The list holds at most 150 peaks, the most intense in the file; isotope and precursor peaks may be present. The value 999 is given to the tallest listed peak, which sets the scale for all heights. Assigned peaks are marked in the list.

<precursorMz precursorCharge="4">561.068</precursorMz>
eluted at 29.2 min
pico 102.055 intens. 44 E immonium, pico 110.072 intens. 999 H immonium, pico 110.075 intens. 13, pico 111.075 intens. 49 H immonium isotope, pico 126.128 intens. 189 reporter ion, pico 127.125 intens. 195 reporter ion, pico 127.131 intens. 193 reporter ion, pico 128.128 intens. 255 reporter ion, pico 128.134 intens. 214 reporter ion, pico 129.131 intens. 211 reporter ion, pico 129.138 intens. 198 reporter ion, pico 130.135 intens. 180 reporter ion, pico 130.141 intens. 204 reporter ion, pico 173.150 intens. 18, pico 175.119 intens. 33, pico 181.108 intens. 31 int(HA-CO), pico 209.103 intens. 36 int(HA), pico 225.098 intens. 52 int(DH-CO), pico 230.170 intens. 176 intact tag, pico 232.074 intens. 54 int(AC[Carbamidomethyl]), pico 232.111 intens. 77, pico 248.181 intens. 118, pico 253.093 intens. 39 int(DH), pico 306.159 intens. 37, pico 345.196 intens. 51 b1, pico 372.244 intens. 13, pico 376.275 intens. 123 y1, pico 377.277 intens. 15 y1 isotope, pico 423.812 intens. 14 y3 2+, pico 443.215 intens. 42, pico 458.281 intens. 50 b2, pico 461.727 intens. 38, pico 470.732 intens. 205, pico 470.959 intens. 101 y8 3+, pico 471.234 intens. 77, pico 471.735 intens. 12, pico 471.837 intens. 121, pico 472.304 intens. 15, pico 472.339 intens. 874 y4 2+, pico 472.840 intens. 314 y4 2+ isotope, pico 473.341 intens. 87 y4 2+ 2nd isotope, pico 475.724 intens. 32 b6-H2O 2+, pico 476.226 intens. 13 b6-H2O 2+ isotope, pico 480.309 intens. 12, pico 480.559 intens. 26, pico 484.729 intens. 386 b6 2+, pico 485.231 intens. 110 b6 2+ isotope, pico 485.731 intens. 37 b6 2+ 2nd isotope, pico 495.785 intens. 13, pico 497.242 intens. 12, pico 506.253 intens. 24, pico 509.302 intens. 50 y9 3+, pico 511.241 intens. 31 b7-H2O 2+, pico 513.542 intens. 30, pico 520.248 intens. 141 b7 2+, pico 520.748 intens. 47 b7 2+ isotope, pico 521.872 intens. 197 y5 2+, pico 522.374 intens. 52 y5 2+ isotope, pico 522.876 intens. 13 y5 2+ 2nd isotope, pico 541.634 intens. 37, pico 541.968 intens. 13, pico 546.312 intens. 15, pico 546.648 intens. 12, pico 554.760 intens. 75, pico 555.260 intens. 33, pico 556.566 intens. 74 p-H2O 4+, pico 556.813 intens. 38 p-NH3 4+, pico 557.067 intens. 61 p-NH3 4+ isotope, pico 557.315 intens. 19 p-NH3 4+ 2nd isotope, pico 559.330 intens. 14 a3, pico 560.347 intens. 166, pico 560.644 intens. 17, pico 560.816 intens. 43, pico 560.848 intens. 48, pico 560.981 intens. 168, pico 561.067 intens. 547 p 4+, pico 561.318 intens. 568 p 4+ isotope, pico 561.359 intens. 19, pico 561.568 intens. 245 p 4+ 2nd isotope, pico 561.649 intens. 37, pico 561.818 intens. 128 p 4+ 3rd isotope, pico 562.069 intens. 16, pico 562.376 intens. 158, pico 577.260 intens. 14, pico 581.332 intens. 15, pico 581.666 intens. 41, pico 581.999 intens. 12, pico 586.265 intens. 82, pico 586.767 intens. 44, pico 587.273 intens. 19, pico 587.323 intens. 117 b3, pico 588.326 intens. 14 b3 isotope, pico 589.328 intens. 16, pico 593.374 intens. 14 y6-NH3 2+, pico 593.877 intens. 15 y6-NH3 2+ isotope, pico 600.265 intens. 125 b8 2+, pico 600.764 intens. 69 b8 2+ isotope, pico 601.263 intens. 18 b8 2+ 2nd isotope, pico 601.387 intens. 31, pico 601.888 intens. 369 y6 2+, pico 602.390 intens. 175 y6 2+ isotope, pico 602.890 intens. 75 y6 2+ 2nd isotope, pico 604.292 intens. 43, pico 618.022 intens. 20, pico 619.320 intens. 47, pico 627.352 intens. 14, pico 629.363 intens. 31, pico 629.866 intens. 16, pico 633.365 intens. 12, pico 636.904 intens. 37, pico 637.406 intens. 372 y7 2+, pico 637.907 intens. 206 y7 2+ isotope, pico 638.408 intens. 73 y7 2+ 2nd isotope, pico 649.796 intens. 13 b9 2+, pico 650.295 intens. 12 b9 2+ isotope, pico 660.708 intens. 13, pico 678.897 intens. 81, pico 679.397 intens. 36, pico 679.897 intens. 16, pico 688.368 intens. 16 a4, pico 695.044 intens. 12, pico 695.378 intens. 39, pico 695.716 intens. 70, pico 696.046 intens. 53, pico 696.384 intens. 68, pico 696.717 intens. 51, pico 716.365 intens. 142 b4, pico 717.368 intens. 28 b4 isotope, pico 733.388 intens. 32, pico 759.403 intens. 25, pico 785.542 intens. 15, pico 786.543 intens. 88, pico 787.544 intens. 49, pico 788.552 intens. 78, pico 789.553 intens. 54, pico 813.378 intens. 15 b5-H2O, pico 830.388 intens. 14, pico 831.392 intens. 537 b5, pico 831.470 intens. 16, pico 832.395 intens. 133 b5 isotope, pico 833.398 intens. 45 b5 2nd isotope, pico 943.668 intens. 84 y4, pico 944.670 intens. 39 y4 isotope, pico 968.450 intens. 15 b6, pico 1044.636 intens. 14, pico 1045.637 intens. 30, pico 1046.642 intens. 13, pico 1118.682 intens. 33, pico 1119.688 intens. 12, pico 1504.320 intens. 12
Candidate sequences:
- [TMT6plex]-DLEEDHAC[Carbamidomethyl]VPLK[TMT6plex]K[TMT6plex], probability 99%
Modifications: a TMT 6/10/11-plex tag on the N-terminus, carbamidomethylation on C8, a TMT 6/10/11-plex tag on K12 and a TMT 6/10/11-plex tag on K13
Matched intensity: 77%
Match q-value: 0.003
Observed mass: 2240.243 Da
Order taken from the database: L11-K12

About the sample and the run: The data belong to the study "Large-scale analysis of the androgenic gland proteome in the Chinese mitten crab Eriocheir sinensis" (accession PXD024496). The sample was sourced from Eriocheir sinensis. Enzyme used for proteolysis: trypsin. The measurements used Q Exactive HF as the mass spectrometer and HCD for fragmentation.